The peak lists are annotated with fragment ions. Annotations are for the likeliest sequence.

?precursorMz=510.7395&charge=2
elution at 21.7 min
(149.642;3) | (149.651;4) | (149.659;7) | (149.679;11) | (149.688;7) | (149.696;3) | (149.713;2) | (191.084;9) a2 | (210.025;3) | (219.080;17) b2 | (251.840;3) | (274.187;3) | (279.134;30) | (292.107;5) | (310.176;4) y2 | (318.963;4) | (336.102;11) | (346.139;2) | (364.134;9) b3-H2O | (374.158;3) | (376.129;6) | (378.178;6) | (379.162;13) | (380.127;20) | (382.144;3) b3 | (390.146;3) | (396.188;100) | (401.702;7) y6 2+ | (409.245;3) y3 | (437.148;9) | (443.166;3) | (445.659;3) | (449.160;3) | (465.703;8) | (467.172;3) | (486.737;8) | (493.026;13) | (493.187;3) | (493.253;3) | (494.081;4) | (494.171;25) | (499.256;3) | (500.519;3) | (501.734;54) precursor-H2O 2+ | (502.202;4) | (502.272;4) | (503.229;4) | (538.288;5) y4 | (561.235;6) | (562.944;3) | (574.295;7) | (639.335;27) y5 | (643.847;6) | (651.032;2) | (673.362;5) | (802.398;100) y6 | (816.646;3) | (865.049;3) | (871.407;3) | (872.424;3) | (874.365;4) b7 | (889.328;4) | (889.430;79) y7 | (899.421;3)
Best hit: MSYTEVYK
ID confidence: secure, 99%
Other contenders: none found
Modifications: none
Calculated monoisotopic mass: 1019.4634 Da
Mass error: +1.0 ppm
Matched intensity: 45%
Cleavages seen: 7 of 7
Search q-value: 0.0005
Taxon: Staphylococcus aureus
Residues whose order the peaks leave open: none

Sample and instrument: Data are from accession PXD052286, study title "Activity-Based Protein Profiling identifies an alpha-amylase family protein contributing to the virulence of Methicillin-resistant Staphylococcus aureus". Species sampled: Staphylococcus aureus. Sample conditions: strain: USA300 JE2; material: cells; medium: tryptic soy agar with 100 mM MgCl2; time: 24 h growth; extract: streptavidin enrichment of probe-labelled proteins. The digestion used trypsin. MS/MS on LTQ Orbitrap, fragmentation by CID.